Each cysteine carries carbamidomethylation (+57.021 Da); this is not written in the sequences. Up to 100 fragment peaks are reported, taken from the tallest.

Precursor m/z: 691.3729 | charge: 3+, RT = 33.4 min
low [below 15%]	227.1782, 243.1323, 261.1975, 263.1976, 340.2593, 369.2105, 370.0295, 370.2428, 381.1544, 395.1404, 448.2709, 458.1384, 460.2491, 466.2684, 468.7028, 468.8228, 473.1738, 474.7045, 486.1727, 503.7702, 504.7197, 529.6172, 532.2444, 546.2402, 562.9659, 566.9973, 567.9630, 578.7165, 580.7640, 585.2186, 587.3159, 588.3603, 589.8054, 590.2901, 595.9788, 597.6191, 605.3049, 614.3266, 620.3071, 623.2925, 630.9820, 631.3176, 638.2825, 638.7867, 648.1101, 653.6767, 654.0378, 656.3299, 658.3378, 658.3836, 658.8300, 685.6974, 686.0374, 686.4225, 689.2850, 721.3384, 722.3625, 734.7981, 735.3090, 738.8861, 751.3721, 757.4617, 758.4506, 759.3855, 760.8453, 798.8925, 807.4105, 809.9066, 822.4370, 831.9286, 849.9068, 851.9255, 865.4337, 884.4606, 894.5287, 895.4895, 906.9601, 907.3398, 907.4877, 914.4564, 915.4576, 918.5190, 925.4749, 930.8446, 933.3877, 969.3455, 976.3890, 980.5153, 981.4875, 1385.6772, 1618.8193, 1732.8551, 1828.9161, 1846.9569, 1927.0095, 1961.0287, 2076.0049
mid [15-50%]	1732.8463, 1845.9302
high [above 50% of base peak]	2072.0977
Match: ILINTHAHYDHAGGLAQLK
Posterior probability: 99%
Chemical formula: C93H146N28O26
Monoisotopic mass: 2071.0963 Da
Share of listed intensity explained: 51%
Backbone bonds with an ion: 11 of 18
Taxon: Caulobacter vibrioides
Residues the ladder does not order: H6-D10, G14-L15, A16-Q17, L18-K19
Interpreted peaks:
- 227.1782: b2
- 340.2593: b3
- 381.1544: internal DHAG
- 589.8054: b10^2
- 653.6767: y18^3
- 658.3378: b11^2
- 685.6974: parent-17^3
- 686.0374: parent-17^3+i
- 686.4225: y7
- 722.3625: b13^2
- 757.4617: y8
- 759.3855: y14^2
- 798.8925: b15-17^2
- 807.4105: b15^2
- 809.9066: y15^2
- 894.5287: y9
- 906.9601: b17^2
- 914.4564: y17-18^2
- 1618.8193: y15
- 1732.8551: y16
- 1828.9161: y17-17
- 1845.9302: y17
- 2072.0977: parent

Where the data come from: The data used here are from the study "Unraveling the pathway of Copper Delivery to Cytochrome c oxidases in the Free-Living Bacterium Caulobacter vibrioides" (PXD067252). The specimen is from Caulobacter vibrioides NA1000. Sample details: strain: NA1000; material: whole cells. Proteins were subjected to digestion with trypsin. Mass spectrometer used: timsTOF Pro.